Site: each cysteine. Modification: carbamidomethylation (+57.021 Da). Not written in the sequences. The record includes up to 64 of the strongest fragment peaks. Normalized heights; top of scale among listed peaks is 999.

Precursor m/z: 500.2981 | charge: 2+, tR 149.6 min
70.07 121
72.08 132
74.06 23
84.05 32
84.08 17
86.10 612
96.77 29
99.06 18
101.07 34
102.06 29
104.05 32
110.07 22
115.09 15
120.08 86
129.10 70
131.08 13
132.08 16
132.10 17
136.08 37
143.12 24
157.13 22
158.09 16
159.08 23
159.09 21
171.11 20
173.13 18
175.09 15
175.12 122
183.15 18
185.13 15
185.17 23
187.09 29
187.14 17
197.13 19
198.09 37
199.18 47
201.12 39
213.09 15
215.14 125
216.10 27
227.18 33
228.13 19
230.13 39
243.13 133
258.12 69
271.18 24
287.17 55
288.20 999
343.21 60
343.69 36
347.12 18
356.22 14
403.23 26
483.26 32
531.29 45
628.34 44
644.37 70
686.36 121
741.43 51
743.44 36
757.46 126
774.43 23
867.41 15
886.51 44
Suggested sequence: IEILQDLR (weak, 50%) or IEIIQDLR (weak, 50%)
Observed mass: 998.582 Da
Annotation, taking the likeliest candidate: 84.05 is immonium E-18, 86.10 is immonium L/I, 101.07 is immonium Q, 102.06 is immonium E, 158.09 is y1-17, 175.12 is y1, 199.18 is int. IL-28, 215.14 is a2, 227.18 is int. IL, 243.13 is b2, 271.18 is y2-17, 288.20 is y2, 356.22 is b3, 403.23 is y3, 531.29 is y4, 644.37 is y5, 757.46 is y6, 886.51 is y7

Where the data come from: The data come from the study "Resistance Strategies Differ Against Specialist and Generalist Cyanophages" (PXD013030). Sample details: organism: Synechococcus; treatment: cyanophage infection. Proteolytic enzyme: trypsin. The mass spectrometer used was Q Exactive, with HCD as the fragmentation method.